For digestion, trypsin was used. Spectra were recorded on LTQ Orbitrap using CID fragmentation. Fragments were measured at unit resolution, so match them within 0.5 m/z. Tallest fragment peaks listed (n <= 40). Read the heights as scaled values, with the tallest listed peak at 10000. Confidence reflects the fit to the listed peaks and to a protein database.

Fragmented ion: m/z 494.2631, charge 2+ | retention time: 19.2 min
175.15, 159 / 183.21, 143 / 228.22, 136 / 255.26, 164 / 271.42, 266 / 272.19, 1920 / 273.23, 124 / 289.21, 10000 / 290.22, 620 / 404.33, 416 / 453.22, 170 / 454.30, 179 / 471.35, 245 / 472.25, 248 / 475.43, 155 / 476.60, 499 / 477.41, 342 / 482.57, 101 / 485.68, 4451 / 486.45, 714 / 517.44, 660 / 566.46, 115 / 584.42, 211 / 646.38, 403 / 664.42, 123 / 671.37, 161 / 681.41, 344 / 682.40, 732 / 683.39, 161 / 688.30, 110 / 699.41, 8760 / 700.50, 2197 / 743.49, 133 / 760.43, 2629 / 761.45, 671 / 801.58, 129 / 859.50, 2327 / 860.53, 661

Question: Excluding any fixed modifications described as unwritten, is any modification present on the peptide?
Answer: No, nothing to report.

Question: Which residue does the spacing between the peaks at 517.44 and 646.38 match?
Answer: Observed 128.94, residue mass 129.04, matched to glutamate (E).

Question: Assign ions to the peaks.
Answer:
| m/z | ion |
|---|---|
| 175.15 | y1 |
| 289.21 | y2 |
| 404.33 | y3 |
| 517.44 | y4 |
| 646.38 | y5 |
| 760.43 | y6 |
| 859.50 | y7 |
| 471.35 | b4 |
| 584.42 | b5 |
| 699.41 | b6 |
| 272.19 | y2-NH3 |
| 681.41 | b6-H2O |
| 682.40 | b6-NH3 |
| 485.68 | prec-H2O²⁺ |
| 683.39 | b6-NH3 M+1 |
| 700.50 | b6 M+1 |
| 761.45 | y6 M+1 |
| 860.53 | y7 M+1 |

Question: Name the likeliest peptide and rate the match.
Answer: {"KVNELDNR": "99%"}

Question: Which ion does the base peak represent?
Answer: The peak at m/z 289.21 is the ion y2, which here means the last 2 residues (NR), charge 1+.

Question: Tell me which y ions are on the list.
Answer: y1, y2, y3, y4, y5, y6 and y7.

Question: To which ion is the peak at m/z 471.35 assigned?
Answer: The ion b4 gives the peak at m/z 471.35; it corresponds to the first 4 residues (KVNE), charge 1+.